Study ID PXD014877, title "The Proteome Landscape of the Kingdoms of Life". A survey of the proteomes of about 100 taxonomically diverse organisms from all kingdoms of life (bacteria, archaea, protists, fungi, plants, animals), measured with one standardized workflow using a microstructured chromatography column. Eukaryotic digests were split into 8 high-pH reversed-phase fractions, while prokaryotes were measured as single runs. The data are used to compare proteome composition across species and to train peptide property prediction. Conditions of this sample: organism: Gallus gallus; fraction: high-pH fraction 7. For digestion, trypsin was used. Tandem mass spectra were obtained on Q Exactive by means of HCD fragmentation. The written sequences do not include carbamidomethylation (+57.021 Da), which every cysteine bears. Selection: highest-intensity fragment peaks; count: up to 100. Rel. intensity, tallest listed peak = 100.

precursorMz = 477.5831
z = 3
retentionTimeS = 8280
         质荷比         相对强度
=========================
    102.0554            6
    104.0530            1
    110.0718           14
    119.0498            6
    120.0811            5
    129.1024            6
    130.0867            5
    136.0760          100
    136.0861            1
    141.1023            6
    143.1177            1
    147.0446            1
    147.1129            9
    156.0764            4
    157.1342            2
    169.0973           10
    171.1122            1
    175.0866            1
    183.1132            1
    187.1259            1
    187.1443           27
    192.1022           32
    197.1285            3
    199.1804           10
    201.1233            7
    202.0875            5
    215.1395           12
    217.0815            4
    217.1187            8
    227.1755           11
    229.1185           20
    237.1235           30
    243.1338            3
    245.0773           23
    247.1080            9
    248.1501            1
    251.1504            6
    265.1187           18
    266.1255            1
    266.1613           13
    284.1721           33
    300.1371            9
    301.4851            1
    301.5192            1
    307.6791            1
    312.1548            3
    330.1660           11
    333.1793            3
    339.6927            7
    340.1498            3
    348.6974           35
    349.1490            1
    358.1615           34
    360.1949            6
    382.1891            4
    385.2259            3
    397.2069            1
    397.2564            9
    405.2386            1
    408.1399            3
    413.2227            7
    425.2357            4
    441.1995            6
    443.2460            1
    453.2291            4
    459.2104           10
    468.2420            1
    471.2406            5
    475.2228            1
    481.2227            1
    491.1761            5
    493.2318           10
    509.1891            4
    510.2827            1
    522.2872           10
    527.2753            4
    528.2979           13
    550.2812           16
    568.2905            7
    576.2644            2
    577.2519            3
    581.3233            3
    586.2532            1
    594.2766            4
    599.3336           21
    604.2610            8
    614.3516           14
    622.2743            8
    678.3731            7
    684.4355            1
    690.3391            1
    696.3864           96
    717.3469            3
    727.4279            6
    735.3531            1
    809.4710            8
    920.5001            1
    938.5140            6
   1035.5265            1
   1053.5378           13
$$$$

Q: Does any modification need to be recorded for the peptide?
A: No, nothing to report.

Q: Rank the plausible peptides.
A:
* YTLDELPAMLHK (confidence 0.99)

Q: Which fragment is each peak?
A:
y1: 147.1129
y2: 284.1721
y3: 397.2564
y4: 528.2979
y5: 599.3336
y6: 696.3864
y6 2+: 348.6974
y7: 809.4710
y7 2+: 405.2386
y8: 938.5140
y9: 1053.5378
y9 2+: 527.2753
b2: 265.1187
b4: 493.2318
b5: 622.2743
b6: 735.3531
y1-H2O: 129.1024
y1-NH3: 130.0867
y2-H2O: 266.1613
y4-H2O: 510.2827
y8-H2O: 920.5001
y9-H2O: 1035.5265
b2-H2O: 247.1080
b3-H2O: 360.1949
b4-H2O: 475.2228
b5-H2O: 604.2610
b6-H2O: 717.3469
a2: 237.1235
a5: 594.2766
internal PA-CO: 141.1023
internal PA: 169.0973
internal TL-CO: 187.1443
internal TL-H2O: 197.1285
internal LD-CO: 201.1233
internal TL: 215.1395
internal DE-CO: 217.0815
internal LD: 229.1185
internal EL: 243.1338
internal DE: 245.0773
internal LH: 251.1504
internal PAM: 300.1371
internal TLD-H2O: 312.1548
internal TLD: 330.1660
internal LDE-H2O: 340.1498
internal LDE: 358.1615
internal MLH: 382.1891
internal LPAM: 413.2227
internal AMLH: 453.2291
internal TLDE: 459.2104
internal PAMLH: 550.2812
imm E: 102.0554
imm M: 104.0530
imm H: 110.0718
imm Y: 136.0760

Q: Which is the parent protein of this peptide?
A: Lysine-specific demethylase 5C (KDM5C, P41229, Homo sapiens), residues 751 to 762; the same sequence is also encoded elsewhere (other genes: 8).

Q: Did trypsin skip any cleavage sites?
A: Zero missed sites.